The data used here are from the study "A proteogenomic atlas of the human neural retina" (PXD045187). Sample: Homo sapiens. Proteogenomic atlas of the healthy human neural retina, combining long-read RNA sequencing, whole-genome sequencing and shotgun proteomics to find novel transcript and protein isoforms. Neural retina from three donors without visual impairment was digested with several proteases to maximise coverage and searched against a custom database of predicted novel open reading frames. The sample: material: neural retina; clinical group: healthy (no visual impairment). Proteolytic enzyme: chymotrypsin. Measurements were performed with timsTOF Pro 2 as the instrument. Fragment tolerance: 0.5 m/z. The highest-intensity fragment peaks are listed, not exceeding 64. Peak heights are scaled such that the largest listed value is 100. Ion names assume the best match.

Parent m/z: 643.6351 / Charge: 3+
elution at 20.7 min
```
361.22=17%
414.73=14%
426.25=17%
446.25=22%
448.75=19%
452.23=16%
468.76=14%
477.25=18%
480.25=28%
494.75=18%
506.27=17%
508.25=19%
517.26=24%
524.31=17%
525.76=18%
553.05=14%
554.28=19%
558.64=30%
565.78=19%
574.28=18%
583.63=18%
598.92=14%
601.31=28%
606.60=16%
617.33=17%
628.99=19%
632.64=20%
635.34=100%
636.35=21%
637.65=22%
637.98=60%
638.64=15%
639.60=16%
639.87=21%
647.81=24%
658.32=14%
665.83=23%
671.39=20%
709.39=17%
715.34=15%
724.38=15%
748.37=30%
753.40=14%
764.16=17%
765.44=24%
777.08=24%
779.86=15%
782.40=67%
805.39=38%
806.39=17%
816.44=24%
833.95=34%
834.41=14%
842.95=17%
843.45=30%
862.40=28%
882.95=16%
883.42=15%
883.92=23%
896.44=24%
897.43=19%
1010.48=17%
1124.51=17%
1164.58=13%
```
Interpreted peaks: none made
Assignment: none found
Observed mass: 1927.883 Da